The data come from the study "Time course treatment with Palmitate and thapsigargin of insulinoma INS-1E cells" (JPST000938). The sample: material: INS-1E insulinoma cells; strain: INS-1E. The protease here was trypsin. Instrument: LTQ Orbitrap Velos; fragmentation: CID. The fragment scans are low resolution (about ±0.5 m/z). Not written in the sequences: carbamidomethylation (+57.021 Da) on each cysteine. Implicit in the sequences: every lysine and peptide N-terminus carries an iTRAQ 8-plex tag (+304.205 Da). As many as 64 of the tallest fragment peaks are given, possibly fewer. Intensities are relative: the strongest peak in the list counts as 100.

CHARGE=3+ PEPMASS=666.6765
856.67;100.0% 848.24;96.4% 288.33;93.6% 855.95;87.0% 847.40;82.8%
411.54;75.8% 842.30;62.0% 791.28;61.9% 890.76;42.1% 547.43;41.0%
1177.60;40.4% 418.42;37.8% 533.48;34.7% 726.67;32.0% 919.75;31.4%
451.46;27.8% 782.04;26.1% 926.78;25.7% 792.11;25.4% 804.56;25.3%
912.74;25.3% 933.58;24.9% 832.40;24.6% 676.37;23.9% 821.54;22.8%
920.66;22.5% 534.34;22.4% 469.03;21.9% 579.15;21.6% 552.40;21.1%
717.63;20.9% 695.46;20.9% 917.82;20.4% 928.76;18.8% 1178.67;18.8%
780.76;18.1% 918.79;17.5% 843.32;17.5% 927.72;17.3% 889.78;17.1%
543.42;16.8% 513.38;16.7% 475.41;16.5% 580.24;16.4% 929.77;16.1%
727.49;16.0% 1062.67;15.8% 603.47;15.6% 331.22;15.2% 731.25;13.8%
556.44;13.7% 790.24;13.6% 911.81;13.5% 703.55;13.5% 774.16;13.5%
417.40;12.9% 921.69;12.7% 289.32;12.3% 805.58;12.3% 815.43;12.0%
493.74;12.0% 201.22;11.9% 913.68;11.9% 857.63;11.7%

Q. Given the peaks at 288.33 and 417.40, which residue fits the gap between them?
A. A residue mass of 129.04, that of glutamate (E), matches the observed gap of 129.07.

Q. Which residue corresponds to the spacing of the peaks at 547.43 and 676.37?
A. The peaks are 128.94 apart, matching glutamate (E) with residue mass 129.04.

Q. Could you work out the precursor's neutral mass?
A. The neutral mass is 1997.008 Da, from (m/z − 1.00728) × 3.

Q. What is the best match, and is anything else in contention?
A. LEEQEEDTFRELR
Posterior probability: 90%
Competing matches: none found

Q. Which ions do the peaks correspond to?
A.
mz,ion
288.33,y2
855.95,b11++
411.54,y6++
791.28,y12++ or b10++
547.43,b2
1177.60,b7
418.42,b1
533.48,y8++
726.67,y11++
804.56,b4
912.74,b12++
933.58,b5
676.37,b3
821.54,y6
469.03,y7++
1178.67,b7 isotope
1062.67,b6
556.44,y4-NH3
417.40,y3
805.58,b4 isotope

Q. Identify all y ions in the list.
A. y2, y3, y6, y7, y8 and y11.